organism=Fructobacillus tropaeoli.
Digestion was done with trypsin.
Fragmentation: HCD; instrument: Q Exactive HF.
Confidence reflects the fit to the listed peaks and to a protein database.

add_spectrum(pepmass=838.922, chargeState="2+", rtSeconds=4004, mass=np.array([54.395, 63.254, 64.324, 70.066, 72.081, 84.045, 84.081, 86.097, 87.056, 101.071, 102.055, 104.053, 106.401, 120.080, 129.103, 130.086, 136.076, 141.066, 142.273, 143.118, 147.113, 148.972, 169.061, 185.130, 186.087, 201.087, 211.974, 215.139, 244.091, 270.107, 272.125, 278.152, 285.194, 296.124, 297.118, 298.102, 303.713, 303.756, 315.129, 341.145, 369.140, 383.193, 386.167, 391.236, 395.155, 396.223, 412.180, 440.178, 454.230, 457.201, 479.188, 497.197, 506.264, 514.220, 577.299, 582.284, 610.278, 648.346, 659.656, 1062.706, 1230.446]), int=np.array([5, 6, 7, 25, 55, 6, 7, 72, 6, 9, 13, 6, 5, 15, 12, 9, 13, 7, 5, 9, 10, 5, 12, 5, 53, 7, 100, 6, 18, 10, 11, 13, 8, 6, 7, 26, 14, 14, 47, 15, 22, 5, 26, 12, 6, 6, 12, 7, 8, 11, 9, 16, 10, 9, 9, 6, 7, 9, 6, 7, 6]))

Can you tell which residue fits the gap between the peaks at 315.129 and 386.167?
The gap is 71.038, which matches alanine (A), residue mass 71.037.

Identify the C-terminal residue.
It is lysine (K).

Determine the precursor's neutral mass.
From (m/z − 1.00728) × 2 we get 1675.829 Da.

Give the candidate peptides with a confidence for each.
* ANEAAGIMGLTAADLMK [0.98]

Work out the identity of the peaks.
86.097 = imm(L/I), 186.087 = b2+, 315.129 = b3+, 386.167 = b4+, 298.102 = b3-NH3+, 369.140 = b4-NH3+, 244.091 = int NE, 497.197 = b6-NH3+, 102.055 = imm(E), 278.152 = y2+, 391.236 = y3+, 129.103 = y1-H2O+, 169.061 = b2-NH3+, 457.201 = b5+, 272.125 = int EAA, 147.113 = y1+, 506.264 = y4+, 514.220 = b6+, 130.086 = y1-NH3+, 577.299 = y5+, 84.081 = imm(K-NH3), 201.087 = int EA, 297.118 = b3-H2O+, 610.278 = b7-NH3+, 440.178 = b5-NH3+, 215.139 = int LT, 87.056 = imm(N), 84.045 = imm(E-H2O), 104.053 = imm(M)

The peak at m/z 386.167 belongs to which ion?
The peak at m/z 386.167 is the ion b4+, which here means the first 4 residues (ANEA), charge 1+.